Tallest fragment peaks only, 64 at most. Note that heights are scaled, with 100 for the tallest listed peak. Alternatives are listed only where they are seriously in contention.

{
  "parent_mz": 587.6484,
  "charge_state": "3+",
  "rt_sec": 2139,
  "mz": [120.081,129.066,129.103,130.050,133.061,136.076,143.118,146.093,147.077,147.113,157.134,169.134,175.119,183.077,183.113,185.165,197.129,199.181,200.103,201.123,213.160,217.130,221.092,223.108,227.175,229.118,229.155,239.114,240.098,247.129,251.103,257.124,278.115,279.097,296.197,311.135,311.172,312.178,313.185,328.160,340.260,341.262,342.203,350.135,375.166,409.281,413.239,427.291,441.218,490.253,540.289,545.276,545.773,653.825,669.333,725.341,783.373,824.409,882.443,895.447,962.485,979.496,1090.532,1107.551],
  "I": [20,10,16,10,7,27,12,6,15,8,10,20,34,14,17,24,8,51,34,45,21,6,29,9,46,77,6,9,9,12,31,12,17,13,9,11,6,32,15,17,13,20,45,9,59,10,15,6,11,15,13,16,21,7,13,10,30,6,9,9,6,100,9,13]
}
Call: IDLIAQQPVNEVEHR
How sure: 99%
Calculated mass: 1759.9217 Da
Precursor mass error: +0.9 ppm
Share of listed intensity explained: 44%
Bond coverage: 12 of 14
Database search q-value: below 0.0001
Protein match: NADH dehydrogenase [ubiquinone] iron-sulfur protein 6, mitochondrial (Ndufs6, P52503)
Cleavage: one end was not made by the enzyme
Residues whose order the peaks leave open: I1-D2, A5-Q6
Peaks accounted for: y8 = 979.50, b2 = 229.12, b3 = 342.20, a2 = 201.12, y1 = 175.12, y2 = 312.18, y6 = 783.37, y9-NH3++ = 545.77, int. AQQ = 328.16, y9-H2O++ = 545.28, y8++ = 490.25, int. DLIA = 413.24, int. IAQ = 313.19, y5 = 669.33, y4 = 540.29, y9 = 1107.55, y3 = 441.22, y7 = 882.44, y9-NH3 = 1090.53, y11++ = 653.83, int. PVN = 311.17

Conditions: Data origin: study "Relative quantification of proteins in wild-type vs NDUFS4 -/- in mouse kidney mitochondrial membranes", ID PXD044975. The sample analysed here came from Mus musculus. Proteins were proteolysed with trypsin. Note that the data were acquired on Q Exactive HF with HCD fragmentation.